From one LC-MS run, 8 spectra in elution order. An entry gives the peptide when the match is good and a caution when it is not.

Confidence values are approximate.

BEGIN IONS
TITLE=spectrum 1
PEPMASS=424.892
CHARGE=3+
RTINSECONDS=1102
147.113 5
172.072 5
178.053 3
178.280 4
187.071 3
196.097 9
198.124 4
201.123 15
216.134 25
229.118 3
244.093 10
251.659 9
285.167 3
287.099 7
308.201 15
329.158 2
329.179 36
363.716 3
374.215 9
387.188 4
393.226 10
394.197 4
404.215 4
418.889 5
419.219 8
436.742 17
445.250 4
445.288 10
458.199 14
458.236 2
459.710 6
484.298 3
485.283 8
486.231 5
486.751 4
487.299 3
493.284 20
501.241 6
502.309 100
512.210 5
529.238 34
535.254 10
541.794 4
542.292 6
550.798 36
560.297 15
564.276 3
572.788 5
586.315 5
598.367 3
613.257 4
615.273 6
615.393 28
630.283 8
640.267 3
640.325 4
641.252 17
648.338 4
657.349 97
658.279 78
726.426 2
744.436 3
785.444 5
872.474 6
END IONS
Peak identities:
| m/z | ion |
|---|---|
| 147.113 | y1 +K |
| 445.288 | y4 +ARA |
| 502.309 | y5 +G |
| 251.659 | y5 2+ |
| 615.393 | y6 +L |
| 308.201 | y6 2+ |
| 744.436 | y7 +E |
| 329.158 | b2 +[Carbamyl]-ER |
| 458.199 | b3 +E |
| 529.238 | b4 +A |
| 658.279 | b5 +E |
| 201.123 | y2-NH3 |
| 485.283 | y5-NH3 |
| 598.367 | y6-NH3 |
| 726.426 | y7-H2O |
| 363.716 | y7-H2O 2+ |
| 512.210 | b4-NH3 |
| 640.267 | b5-H2O |
| 641.252 | b5-NH3 |
| 501.241 | a4 |
| 630.283 | a5 |
| 418.889 | precursor-H2O 3+ |
| 419.219 | precursor-NH3 3+ |
| 285.167 | internal GAR |
| 486.231 | internal REAE |
Rank 1: [Carbamyl]-EREAELGARAK
Match confidence: favoured
Other contenders: n/a

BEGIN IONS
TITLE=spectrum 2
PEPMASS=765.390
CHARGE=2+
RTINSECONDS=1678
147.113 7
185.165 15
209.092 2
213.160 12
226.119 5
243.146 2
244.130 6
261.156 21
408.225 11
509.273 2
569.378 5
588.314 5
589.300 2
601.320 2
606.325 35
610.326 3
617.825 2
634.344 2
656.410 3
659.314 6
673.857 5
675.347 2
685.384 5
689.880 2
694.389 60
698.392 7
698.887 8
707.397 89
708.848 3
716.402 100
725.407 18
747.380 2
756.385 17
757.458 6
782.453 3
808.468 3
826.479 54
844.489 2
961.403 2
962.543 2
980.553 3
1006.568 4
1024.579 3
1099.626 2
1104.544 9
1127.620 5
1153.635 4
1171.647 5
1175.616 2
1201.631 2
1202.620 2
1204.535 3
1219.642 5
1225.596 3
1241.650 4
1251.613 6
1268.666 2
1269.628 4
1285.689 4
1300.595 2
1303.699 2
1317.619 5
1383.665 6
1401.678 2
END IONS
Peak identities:
| m/z | ion |
|---|---|
| 147.113 | y1 +K |
| 261.156 | y2 +N |
| 408.225 | y3 +F |
| 509.273 | y4 +T |
| 606.325 | y5 +P |
| 961.403 | y8 +STS[Phospho] |
| 1204.535 | y10 +SR |
| 1317.619 | y11 +I |
| 659.314 | y11 2+ |
| 708.848 | y12 2+ +V |
| 213.160 | b2 +IV |
| 569.378 | b5 +ISR |
| 656.410 | b6 +S |
| 757.458 | b7 +T |
| 1269.628 | b11 |
| 1383.665 | b12 +N |
| 243.146 | y2-H2O |
| 244.130 | y2-NH3 |
| 588.314 | y5-H2O |
| 589.300 | y5-NH3 |
| 675.347 | y6-H3PO4 |
| 1219.642 | y11-H3PO4 |
| 1300.595 | y11-NH3 |
| 610.326 | y11-H3PO4 2+ |
| 826.479 | b8-H3PO4 |
| 1024.579 | b10-H3PO4 |
| 1104.544 | b10-H2O |
| 1171.647 | b11-H3PO4 |
| 1251.613 | b11-H2O |
| 1285.689 | b12-H3PO4 |
| 185.165 | a2 |
| 716.402 | precursor-H3PO4 2+ |
| 756.385 | precursor-H2O 2+ |
Rank 1: IVISRSTS[Phospho]PTFNK
Match confidence: secure
Other contenders: n/a
Modifications: phosphorylation on S8 | Molecular formula: C64H109N18O23P | Theoretical neutral mass: 1528.7651 Da | Residues the ladder does not order: S4-R5

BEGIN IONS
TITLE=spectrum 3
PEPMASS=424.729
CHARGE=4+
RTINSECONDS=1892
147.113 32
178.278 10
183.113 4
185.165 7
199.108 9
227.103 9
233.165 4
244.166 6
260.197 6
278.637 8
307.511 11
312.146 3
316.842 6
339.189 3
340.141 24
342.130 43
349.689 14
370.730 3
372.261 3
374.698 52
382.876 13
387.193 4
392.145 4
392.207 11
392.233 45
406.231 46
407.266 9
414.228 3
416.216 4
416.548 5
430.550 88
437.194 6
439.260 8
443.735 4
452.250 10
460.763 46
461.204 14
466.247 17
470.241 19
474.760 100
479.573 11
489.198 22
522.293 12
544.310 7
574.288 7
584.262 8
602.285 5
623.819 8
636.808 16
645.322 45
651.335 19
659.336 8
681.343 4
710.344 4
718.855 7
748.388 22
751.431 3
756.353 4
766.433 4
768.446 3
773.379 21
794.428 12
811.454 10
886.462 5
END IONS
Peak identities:
| m/z | ion |
|---|---|
| 147.113 | y1 +K |
| 260.197 | y2 +I |
| 407.266 | y3 +F |
| 522.293 | y4 +D |
| 651.335 | y5 +E |
| 748.388 | y6 +P |
| 374.698 | y6 2+ |
| 349.689 | b6 2+ |
| 811.454 | b7 +L |
| 406.231 | b7 2+ |
| 474.760 | b8 2+ +H |
| 316.842 | b8 3+ |
| 392.207 | b10 3+ +PE |
| 645.322 | b11 2+ +D |
| 430.550 | b11 3+ |
| 718.855 | b12 2+ +F |
| 479.573 | b12 3+ |
| 339.189 | b2-NH3 |
| 681.343 | b6-NH3 |
| 794.428 | b7-NH3 |
| 466.247 | b8-NH3 2+ |
| 636.808 | b11-NH3 2+ |
| 710.344 | b12-NH3 2+ |
| 199.108 | internal PT |
| 227.103 | internal PE |
| 342.130 | internal PED |
| 392.145 | internal EDF |
| 489.198 | internal PEDF |
| 602.285 | internal PEDFI |
Rank 1: [Carbamyl]-RRPTSGLHPEDFIK
Match confidence: uncertain
Other contenders: n/a

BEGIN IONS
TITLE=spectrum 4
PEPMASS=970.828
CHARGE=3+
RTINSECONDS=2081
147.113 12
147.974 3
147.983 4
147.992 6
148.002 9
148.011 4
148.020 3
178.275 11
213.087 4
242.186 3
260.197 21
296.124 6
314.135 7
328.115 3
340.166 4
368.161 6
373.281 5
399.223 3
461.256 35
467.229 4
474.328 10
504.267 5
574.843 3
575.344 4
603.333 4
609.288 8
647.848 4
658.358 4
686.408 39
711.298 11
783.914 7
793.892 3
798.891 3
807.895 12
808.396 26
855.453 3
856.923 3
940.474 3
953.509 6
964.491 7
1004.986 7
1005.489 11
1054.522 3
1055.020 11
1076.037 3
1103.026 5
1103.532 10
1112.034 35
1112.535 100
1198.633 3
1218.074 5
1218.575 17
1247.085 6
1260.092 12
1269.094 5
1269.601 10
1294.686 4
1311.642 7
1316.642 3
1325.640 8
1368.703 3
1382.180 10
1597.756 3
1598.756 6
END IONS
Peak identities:
| m/z | ion |
|---|---|
| 147.113 | y1 +K |
| 260.197 | y2 +L |
| 373.281 | y3 +I |
| 474.328 | y4 +T |
| 686.408 | y6 +PD |
| 1294.686 | y12 |
| 647.848 | y12 2+ |
| 807.895 | b15 2+ |
| 940.474 | b18 2+ +PPA |
| 1004.986 | b19 2+ +E |
| 1054.522 | b20 2+ +V |
| 1112.034 | b21 2+ +D |
| 1218.074 | b23 2+ +PD |
| 242.186 | y2-H2O |
| 328.115 | b3-H2O |
| 1597.756 | b15-NH3 |
| 798.891 | b15-H2O 2+ |
| 1103.026 | b21-H2O 2+ |
| 1103.532 | b21-NH3 2+ |
| 1260.092 | b24-NH3 2+ |
| 964.491 | precursor-NH3 3+ |
| 296.124 | internal PDT-H2O |
| 314.135 | internal PDT |
| 609.288 | internal PPAEVD |
| 808.396 | b15 2+ isotope |
| 1005.489 | b19 2+ isotope |
| 1055.020 | b20 2+ isotope |
| 1112.535 | b21 2+ isotope |
| 1218.575 | b23 2+ isotope |
| 1598.756 | b15-NH3 isotope |
Rank 1: ESELPRRVNSASSSNPPAEVDPDTILK as its M+2 isotope
Match confidence: probable
Other contenders: n/a
Modifications: none | Molecular formula: C122H202N36O46 | Theoretical neutral mass: 2907.4574 Da | Residues the ladder does not order: E1-N15, P16-A18, P22-D23

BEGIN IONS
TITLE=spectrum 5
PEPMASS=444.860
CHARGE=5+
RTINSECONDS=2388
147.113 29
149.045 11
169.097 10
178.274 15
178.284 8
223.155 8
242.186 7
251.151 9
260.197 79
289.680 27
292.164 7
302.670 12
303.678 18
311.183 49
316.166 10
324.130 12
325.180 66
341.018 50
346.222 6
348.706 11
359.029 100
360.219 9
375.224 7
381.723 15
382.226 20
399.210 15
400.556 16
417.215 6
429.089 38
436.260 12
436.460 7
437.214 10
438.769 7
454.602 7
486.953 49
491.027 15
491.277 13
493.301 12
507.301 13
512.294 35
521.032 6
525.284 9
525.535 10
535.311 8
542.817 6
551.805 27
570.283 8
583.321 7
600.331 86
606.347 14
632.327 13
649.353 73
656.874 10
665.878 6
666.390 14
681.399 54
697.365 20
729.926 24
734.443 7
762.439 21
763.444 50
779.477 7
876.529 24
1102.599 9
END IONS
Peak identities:
| m/z | ion |
|---|---|
| 147.113 | y1 +K |
| 260.197 | y2 +L |
| 375.224 | y3 +D |
| 583.321 | y5 +HA |
| 292.164 | y5 2+ |
| 348.706 | y6 2+ +L |
| 681.399 | y12 2+ |
| 454.602 | y12 3+ |
| 729.926 | y13 2+ +P |
| 486.953 | y13 3+ |
| 399.210 | b3 +[Carbamyl]-AQR |
| 512.294 | b4 +L |
| 649.353 | b5 +H |
| 325.180 | b5 2+ |
| 762.439 | b6 +L |
| 381.723 | b6 2+ |
| 242.186 | y2-H2O |
| 632.327 | b5-NH3 |
| 734.443 | a6 |
| 324.130 | internal HAD |
| 437.214 | internal LHAD |
| 535.311 | internal QRLH |
| 666.390 | internal PVRLAE |
Rank 1: [Carbamyl]-AQRLHLPPVRLAELHADLK
Match confidence: probable
Other contenders: n/a
Modifications: carbamylation on the N-terminus | Molecular formula: C99H166N32O26 | Theoretical neutral mass: 2219.2651 Da | Residues the ladder does not order: A1-R3, P8-E13, H15-A16

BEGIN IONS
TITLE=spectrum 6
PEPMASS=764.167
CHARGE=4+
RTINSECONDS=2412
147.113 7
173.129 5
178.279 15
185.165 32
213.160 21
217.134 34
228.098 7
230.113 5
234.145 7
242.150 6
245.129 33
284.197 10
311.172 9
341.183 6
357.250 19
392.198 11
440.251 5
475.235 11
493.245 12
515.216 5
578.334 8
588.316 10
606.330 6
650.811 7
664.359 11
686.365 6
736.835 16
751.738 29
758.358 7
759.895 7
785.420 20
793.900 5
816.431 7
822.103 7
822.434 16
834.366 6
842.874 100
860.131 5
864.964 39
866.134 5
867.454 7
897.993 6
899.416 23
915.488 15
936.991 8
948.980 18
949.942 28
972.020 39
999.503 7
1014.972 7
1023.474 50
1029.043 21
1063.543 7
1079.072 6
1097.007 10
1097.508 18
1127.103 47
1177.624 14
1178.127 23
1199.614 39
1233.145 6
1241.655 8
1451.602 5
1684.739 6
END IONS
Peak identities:
| m/z | ion |
|---|---|
| 147.113 | y1 +K |
| 357.250 | y3 +PL |
| 816.431 | y14 2+ |
| 972.020 | y17 2+ +PIT |
| 1029.043 | y18 2+ +N |
| 686.365 | y18 3+ |
| 1127.103 | y20 2+ +PV |
| 751.738 | y20 3+ |
| 1177.624 | y21 2+ +T |
| 785.420 | y21 3+ |
| 1241.655 | y22 2+ +Q |
| 213.160 | b2 +LV |
| 284.197 | b3 +A |
| 1233.145 | y22-NH3 2+ |
| 440.251 | b5-H2O |
| 185.165 | a2 |
| 230.113 | internal TGA |
| 311.172 | internal PVN |
| 1178.127 | y21 2+ isotope |
Rank 1: LVASSLQTPVNPITGARVAQYEREDPLK as its M+1 isotope
Match confidence: probable
Other contenders: n/a
Modifications: none | Molecular formula: C134H222N38O43 | Theoretical neutral mass: 3051.6353 Da | Residues the ladder does not order: L1-V2, S4-L6, P9-V10, P12-T14, G15-D25, P26-L27

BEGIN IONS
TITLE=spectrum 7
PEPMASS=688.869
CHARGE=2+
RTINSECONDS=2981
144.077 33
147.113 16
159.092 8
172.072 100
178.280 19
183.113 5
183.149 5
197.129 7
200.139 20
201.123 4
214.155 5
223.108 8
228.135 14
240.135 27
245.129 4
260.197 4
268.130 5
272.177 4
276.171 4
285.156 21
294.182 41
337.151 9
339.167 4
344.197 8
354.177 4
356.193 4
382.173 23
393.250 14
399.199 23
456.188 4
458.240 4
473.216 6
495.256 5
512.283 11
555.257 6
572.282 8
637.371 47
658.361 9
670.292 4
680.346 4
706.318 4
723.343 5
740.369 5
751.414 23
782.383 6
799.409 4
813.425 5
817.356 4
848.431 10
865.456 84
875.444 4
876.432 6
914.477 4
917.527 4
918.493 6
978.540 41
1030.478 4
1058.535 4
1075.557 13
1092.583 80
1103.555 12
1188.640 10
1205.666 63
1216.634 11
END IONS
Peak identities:
| m/z | ion |
|---|---|
| 147.113 | y1 +K |
| 294.182 | y2 +F |
| 393.250 | y3 +V |
| 637.371 | y5 +PF |
| 751.414 | y6 +N |
| 865.456 | y7 +N |
| 978.540 | y8 +I |
| 1092.583 | y9 +N |
| 1205.666 | y10 +I |
| 172.072 | b1 +[Carbamyl]-Q |
| 285.156 | b2 +I |
| 399.199 | b3 +N |
| 512.283 | b4 +I |
| 740.369 | b6 +NN |
| 276.171 | y2-H2O |
| 848.431 | y7-NH3 |
| 1075.557 | y9-NH3 |
| 1188.640 | y10-NH3 |
| 268.130 | b2-NH3 |
| 382.173 | b3-NH3 |
| 495.256 | b4-NH3 |
| 723.343 | b6-NH3 |
| 144.077 | a1 |
| 200.139 | internal IN-CO |
| 228.135 | internal IN |
| 245.129 | internal PF |
| 344.197 | internal PFV |
| 458.240 | internal NPFV |
| 473.216 | internal NNPF |
Rank 1: [Carbamyl]-QININNPFVFK
Match confidence: probable
Other contenders: n/a
Modifications: carbamylation on the N-terminus | Molecular formula: C64H97N17O17 | Theoretical neutral mass: 1375.7248 Da | Residues the ladder does not order: P7-F8

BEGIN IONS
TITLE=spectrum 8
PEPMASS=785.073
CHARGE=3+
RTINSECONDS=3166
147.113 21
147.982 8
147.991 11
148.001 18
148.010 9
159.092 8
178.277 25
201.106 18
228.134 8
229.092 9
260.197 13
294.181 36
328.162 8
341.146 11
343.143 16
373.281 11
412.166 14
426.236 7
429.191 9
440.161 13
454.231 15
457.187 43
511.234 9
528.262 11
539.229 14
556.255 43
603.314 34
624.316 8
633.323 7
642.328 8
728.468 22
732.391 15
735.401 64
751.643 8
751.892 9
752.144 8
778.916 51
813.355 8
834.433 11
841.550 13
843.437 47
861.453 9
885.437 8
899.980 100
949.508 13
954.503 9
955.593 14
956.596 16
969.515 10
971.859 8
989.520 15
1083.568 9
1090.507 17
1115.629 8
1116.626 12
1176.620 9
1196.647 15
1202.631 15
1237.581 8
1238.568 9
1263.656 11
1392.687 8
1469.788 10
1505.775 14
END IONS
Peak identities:
| m/z | ion |
|---|---|
| 147.113 | y1 +K |
| 260.197 | y2 +L |
| 373.281 | y3 +L |
| 728.468 | y6 +QNI |
| 841.550 | y7 +I |
| 955.593 | y8 +N |
| 1115.629 | y9 +C[Carbamidomethyl] |
| 633.323 | b5 |
| 732.391 | b6 +V |
| 1090.507 | b9 +QDD |
| 1237.581 | b10 +F |
| 956.596 | y8 isotope |
| 1116.626 | y9 isotope |
Rank 1: KVFEEVQDDFC[Carbamidomethyl]NIQNILLK as its M+1 isotope
Match confidence: secure
Other contenders: n/a
Modifications: carbamidomethylation on C11 | Molecular formula: C105H166N26O33S | Theoretical neutral mass: 2351.1831 Da | Residues the ladder does not order: K1-E5, Q7-D9, Q14-I16

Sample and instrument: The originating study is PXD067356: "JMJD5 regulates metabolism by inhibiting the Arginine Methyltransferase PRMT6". The study covers Homo sapiens and Mus musculus. PAC digest on HILIC beads (KingFisher) with trypsin; nanoLC on 25 cm Aurora C18 column, 70 min gradient; Orbitrap Fusion Lumos, DIA mode (45 windows). Sample details: genotype: JMJD5 wild type. The protease here was trypsin. Fragment spectra were generated by HCD and measured on Orbitrap Fusion Lumos.